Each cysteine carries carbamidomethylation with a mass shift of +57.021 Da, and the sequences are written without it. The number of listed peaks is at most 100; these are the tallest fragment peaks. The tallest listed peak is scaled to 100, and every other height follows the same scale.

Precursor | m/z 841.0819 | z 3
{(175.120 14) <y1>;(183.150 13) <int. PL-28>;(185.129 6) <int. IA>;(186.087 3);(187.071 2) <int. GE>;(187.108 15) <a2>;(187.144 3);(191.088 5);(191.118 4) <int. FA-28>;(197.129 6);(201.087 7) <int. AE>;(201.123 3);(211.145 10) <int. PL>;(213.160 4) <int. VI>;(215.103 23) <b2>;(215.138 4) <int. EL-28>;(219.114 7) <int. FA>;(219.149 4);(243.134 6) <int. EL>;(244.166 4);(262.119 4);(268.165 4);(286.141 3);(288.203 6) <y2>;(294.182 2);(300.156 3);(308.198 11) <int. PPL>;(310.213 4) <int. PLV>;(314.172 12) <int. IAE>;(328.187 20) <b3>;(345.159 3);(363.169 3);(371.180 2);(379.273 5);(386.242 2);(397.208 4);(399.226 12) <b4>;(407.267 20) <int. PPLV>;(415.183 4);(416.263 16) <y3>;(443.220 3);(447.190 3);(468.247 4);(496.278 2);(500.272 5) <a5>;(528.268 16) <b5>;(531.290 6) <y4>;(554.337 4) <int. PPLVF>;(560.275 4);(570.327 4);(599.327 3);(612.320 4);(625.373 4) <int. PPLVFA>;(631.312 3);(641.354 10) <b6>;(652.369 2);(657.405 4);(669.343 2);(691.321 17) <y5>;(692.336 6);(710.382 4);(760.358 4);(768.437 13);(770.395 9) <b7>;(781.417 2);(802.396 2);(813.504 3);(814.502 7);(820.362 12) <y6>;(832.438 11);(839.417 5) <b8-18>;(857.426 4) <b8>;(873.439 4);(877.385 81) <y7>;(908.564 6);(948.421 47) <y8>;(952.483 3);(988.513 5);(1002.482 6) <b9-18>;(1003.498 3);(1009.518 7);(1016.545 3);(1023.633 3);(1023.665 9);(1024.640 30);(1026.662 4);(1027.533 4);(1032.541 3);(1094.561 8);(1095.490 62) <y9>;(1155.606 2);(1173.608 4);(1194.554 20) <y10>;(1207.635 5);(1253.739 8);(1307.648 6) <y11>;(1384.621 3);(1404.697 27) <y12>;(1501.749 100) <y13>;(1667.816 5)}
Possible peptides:
1. DVIAELESYPPLVFAGECDQLR: 99%
Theoretical neutral mass: 2520.2206 Da
Bonds covered: 20 of 21
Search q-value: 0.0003

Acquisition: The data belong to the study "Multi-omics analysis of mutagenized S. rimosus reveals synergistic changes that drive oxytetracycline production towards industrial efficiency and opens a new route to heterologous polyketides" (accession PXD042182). Organism: Streptomyces rimosus subsp. rimosus. Sample details: material: cells. Proteolytic enzyme: trypsin. Instrument for these spectra: Q Exactive HF. Processing: isotope clusters collapsed and converted to charge 1; other peaks left as measured.